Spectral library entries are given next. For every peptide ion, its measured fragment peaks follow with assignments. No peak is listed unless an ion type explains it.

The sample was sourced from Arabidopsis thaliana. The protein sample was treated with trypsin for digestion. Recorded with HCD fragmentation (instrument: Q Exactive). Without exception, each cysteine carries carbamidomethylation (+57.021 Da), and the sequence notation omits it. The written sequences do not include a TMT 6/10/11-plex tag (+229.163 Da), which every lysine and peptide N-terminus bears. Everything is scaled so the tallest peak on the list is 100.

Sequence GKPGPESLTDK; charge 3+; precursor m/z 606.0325
230.171   100% = whole tag
322.729   18% = b2++
376.276   67% = y1
399.769   21% = b4++
491.308   15% = y2
512.817   18% = b6++
513.315   18% = b6++ M+1
556.327   16% = b7++
592.355   24% = y3
600.369   9% = parent-NH3+++
792.470   15% = y5
1172.654   15% = y9
Confidence in the match: 90%

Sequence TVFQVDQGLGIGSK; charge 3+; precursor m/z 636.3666
120.080   85% = immonium F
230.169   75% = whole tag
376.274   100% = y1
430.287   21% = b2
463.305   14% = y2
520.326   75% = y3
577.352   24% = b3
690.432   41% = y5
705.409   53% = b4
804.481   18% = b5
919.498   18% = b6
1104.588   14% = b8
Confidence in the match: 99%

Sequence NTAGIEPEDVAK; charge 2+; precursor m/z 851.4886
230.173   100% = whole tag
316.221   10% = a1
342.135   14% = int. PED
344.218   51% = b1
376.282   56% = y1
417.271   17% = a2
445.267   39% = b2
447.321   38% = y2
488.309   11% = a3
516.307   32% = b3
546.393   43% = y3
573.327   47% = b4
658.427   22% = a5
661.415   15% = y4
686.415   41% = b5
787.458   15% = a6
815.459   51% = b6
842.982   17% = parent-NH3++
843.475   26% = parent-NH3++ M+1
887.517   63% = y6
1016.554   17% = y7
1156.594   14% = b9
Confidence in the match: 99%